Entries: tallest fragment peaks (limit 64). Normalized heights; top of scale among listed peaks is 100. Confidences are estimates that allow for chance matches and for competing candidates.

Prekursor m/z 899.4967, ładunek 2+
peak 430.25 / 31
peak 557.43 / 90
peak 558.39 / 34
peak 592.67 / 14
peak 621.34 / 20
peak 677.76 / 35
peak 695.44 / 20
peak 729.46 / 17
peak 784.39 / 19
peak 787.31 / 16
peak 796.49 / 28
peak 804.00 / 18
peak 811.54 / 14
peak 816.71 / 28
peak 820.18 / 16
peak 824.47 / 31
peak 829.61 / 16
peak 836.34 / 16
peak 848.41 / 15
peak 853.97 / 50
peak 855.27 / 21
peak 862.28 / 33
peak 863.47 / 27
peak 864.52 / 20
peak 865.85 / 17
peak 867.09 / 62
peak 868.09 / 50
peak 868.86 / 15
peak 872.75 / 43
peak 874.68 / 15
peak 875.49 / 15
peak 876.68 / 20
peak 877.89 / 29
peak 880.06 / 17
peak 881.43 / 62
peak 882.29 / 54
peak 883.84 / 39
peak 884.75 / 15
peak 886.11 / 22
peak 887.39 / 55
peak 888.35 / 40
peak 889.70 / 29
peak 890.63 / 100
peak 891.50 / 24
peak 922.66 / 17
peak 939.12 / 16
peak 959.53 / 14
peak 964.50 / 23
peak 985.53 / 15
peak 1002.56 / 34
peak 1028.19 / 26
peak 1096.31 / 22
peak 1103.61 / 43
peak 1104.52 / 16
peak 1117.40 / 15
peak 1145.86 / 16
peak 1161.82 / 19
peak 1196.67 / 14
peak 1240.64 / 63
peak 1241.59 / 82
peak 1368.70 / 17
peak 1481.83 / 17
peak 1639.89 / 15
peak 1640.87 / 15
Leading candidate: (tmt)-SLQHTLC(cam)GDLVLGR
Reliability: 99%
Not ruled out: none in contention
Modifications: a TMT 6/10/11-plex tag on the N-terminus and carbamidomethylation on C7
Elemental formula: C74[13C]4H133N22[15N]O23S
Calculated monoisotopic mass: 1796.9770 Da
Precursor mass error: +1.0 ppm
Bonds covered: 7 of 13
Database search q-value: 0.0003
Taxon: Homo sapiens
Measured neutral mass: 1796.979 Da
Peak labels: {"y5": 557.43, "y7": 729.46, "y9": 1002.56, "y10": 1103.61, "y11": 1240.64, "y12": 1368.70, "y13": 1481.83, "b2": 430.25, "b4": 695.44, "b5": 796.49, "b9": 1241.59, "y9-NH3": 985.53, "p-H2O(2+)": 890.63, "y10+i": 1104.52}

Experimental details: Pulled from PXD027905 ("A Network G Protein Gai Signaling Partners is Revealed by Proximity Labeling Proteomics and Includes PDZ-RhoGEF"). Material from Homo sapiens was analysed. The protease used was trypsin. Acquisition details: instrument Orbitrap Fusion, fragmentation CID. The fragment scans are low resolution (about ±0.5 m/z).